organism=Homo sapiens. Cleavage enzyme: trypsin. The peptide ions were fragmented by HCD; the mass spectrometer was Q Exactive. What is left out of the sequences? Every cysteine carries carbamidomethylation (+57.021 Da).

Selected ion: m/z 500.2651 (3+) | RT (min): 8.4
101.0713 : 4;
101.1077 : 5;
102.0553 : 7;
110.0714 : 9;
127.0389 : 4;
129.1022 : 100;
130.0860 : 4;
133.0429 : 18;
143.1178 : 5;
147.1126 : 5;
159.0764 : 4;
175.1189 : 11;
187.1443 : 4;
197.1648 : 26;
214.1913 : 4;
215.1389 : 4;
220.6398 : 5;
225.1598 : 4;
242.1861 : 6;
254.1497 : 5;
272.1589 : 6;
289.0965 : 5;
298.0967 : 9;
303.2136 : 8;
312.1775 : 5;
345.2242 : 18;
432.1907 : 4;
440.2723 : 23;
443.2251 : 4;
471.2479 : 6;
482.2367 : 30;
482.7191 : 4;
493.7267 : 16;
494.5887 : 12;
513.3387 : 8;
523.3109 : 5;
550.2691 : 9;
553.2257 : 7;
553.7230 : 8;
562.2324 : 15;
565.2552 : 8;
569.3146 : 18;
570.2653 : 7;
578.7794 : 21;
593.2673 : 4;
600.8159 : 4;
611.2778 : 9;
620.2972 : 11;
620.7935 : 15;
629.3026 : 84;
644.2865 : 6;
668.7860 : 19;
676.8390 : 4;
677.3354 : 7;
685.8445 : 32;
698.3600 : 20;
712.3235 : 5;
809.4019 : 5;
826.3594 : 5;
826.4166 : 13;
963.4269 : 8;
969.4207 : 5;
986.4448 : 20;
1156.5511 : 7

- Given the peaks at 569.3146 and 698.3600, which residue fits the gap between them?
  For a gap of 129.0454, the match is glutamate (E), with residue mass 129.0426.

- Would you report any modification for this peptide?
  No reportable modification.

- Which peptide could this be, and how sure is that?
  KITGLCQEEHRK [0.99]

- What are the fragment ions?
  129.1022 is y1-H2O, 629.3026 is y10(2+), 685.8445 is y11(2+), 440.2723 is y3, 578.7794 is y9(2+), 986.4448 is y7, 698.3600 is y5, 133.0429 is Imm-C(cam), 569.3146 is y4, 493.7267 is y7(2+), 620.7935 is y10-NH3(2+), 826.4166 is y6, 494.5887 is precursor-NH3(3+), 620.2972 is y10-H2O(2+), 550.2691 is y8(2+), 110.0714 is Imm-H, 303.2136 is y2, 513.3387 is b5, 570.2653 is y9-NH3(2+), 1156.5511 is y9, 677.3354 is y11-NH3(2+), 102.0553 is Imm-E, 272.1589 is internal ITG, 242.1861 is b2, 101.1077 is a1, 254.1497 is internal ITG-H2O, 147.1126 is y1, 969.4207 is y7-NH3, 289.0965 is internal CQ, 220.6398 is y3(2+), 676.8390 is b11(2+), 187.1443 is internal IT-CO, 159.0764 is internal TG, 101.0713 is Imm-Q, 432.1907 is internal TGLC, 130.0860 is y1-NH3, 215.1389 is internal IT, 214.1913 is a2, 225.1598 is b2-NH3

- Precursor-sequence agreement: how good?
  m/z (calc) = 500.2647; error = +0.8 ppm.